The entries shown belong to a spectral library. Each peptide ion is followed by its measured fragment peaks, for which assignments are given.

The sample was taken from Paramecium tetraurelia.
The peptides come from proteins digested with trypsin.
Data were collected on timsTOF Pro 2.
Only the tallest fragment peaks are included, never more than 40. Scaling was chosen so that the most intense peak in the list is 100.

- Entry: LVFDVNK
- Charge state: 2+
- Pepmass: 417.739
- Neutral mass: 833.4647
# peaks
67.826(7.2)
70.066(2.9)
72.081(36.6) immonium V
84.045(1.2)
84.081(4.2) immonium K-NH3
86.097(100.0) immonium L/I
120.081(16.1) immonium F
129.102(11.2) y1-H2O
130.086(1.2) y1-NH3
136.075(4.9)
147.112(5.1) y1
175.118(4.9)
185.164(78.9) a2
199.180(15.0)
207.112(2.7)
213.159(14.3) b2
214.118(1.8) int(VN)
219.149(1.6)
221.128(1.6)
226.118(5.4)
227.174(5.2)
235.106(4.0) int(FD-CO)
243.143(1.6) y2-H2O
244.128(6.8) y2-NH3
261.155(22.5) y2
263.102(10.3) int(FD)
276.166(6.4)
334.174(1.2)
343.195(2.0) y3-NH3
360.223(18.4) b3
362.169(7.3) int(VFD)
394.858(5.5)
462.231(3.9)
475.248(7.0) b4
585.329(1.7)
605.289(1.3) y5-NH3
609.296(23.2)
622.318(56.1) y5
721.384(9.3) y6
779.556(2.1)
Reliability: firm, 99%